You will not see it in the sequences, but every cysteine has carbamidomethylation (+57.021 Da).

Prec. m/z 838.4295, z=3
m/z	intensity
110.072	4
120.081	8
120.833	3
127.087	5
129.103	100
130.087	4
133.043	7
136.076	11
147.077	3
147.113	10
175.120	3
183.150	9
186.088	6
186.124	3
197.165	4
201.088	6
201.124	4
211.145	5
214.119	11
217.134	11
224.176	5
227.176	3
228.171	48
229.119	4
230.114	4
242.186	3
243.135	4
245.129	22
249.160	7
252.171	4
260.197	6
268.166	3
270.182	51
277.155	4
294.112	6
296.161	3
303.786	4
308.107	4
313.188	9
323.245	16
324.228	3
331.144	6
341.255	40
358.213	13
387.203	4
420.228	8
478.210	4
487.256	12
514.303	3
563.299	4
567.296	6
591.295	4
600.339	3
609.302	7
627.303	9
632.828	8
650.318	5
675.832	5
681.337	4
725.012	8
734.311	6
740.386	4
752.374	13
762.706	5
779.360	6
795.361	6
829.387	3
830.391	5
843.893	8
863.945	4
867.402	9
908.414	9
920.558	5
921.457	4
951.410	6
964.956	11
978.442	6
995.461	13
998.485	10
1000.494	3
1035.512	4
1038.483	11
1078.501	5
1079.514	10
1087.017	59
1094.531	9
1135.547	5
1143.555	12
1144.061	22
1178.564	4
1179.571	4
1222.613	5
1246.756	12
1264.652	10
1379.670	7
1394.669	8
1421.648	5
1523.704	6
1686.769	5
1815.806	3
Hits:
#1 VKLPFIEYEGDKVQDANFCIK	99%
Mods: only the fixed ones; Chemical formula: C115H177N27O34S; Monoisotopic mass: 2512.2672 Da; Backbone bonds with an ion: 18 of 20; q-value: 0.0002; Protein: Failed axon connections homolog (LOC116292858, A0A6P8HM51); Neutral mass: 2512.267 Da; Residues the ladder does not order: V1-K2, G10-D11
Fragment ions:
- y1, 147.113
- y2, 260.197
- y3, 420.228
- y4, 567.296
- y5, 681.337
- y6, 752.374
- y7, 867.402
- y8, 995.461
- y9, 1094.531
- y10, 1222.613
- y12, 1394.669
- y13, 1523.704
- y14, 1686.769
- y14^2, 843.893
- y15, 1815.806
- y15^2, 908.414
- y16^2, 964.956
- y17^2, 1038.483
- y18^2, 1087.017
- y18^3, 725.012
- y19^2, 1143.555
- y19^3, 762.706
- b2, 228.171
- b3, 341.255
- y1-18, 129.103
- y1-17, 130.087
- y2-18, 242.186
- y8-17, 978.442
- y18-17^2, 1078.501
- b2-17, 211.145
- b3-18, 323.245
- b3-17, 324.228
- int LPF, 358.213
- int PFIE, 487.256
- int PFIEY, 650.318
- int PFIEYE, 779.360
- Imm-F, 120.081
- Imm-C(cam), 133.043
- Imm-Y, 136.076
- y19^2+i, 1144.061

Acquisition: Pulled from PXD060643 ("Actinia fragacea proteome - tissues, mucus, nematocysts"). Taxon: Actinia fragacea. Recorded for this sample: extract: SDT buffer protein extract, trypsin digest. Cleavage enzyme: trypsin. The fragmentation method was HCD, and the measurements were made on Q Exactive HF.